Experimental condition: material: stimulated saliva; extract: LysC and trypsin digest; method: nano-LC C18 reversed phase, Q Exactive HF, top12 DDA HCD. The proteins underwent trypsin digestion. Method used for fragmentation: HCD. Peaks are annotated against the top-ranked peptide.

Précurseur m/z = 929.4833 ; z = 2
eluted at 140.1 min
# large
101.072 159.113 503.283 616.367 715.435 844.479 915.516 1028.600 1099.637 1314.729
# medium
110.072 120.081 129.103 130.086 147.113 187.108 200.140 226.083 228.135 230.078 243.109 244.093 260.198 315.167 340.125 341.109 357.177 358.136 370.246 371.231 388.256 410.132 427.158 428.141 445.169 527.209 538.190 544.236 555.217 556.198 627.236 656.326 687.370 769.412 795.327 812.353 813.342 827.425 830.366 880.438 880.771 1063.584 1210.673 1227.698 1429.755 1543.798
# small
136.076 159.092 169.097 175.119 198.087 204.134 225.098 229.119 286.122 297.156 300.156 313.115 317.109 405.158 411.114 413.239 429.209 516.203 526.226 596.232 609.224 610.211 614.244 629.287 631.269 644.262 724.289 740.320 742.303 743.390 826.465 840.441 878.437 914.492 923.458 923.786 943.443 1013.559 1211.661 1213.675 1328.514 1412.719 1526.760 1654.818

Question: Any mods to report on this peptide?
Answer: Yes. Modification entry: deamidation on N14.

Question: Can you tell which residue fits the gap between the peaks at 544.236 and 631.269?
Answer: A residue mass of 87.032, that of serine (S), matches the observed gap of 87.033.

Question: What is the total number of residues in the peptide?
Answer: Number of residues: 17.

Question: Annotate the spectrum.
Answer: 147.113: y1 +K | 260.198: y2 +L | 388.256: y3 +Q | 503.283: y4 +N(deam) | 616.367: y5 +L | 715.435: y6 +V | 844.479: y7 +E | 915.516: y8 +A | 1028.600: y9 +I | 1099.637: y10 +A | 1227.698: y11 +Q | 1314.729: y12 +S | 1429.755: y13 +D | 1543.798: y14 +N | 187.108: b2 +SV | 315.167: b3 +Q | 429.209: b4 +N | 544.236: b5 +D | 631.269: b6 +S | 830.366: b8 +QA | 943.443: b9 +I | 129.103: y1-H2O | 130.086: y1-NH3 | 370.246: y3-H2O | 371.231: y3-NH3 | 826.465: y7-H2O | 1210.673: y11-NH3 | 1412.719: y13-NH3 | 1526.760: y14-NH3 | 1654.818: y15-NH3 | 827.425: y15-H2O^2 | 169.097: b2-H2O | 297.156: b3-H2O | 526.226: b5-H2O | 527.209: b5-NH3 | 614.244: b6-NH3 | 742.303: b7-NH3 | 812.353: b8-H2O | 813.342: b8-NH3 | 159.113: a2 | 200.140: int. VQ-CO | 228.135: int. VQ | 229.119: int. EV | 230.078: int. ND | 243.109: int. QN | 244.093: int. N(deam)Q | 300.156: int. AEV | 317.109: int. NDS | 357.177: int. LN(deam)Q | 358.136: int. QND | 413.239: int. IAEV | 445.169: int. QNDS | 101.072: imm(Q)

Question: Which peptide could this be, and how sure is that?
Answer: SVQNDSQAIAEVLN(deam)QLK - firm

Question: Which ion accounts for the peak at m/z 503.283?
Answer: The annotation at m/z 503.283 is y4, which stands for the last 4 residues (NQLK), charge 1+.

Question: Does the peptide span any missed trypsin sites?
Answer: The peptide contains none.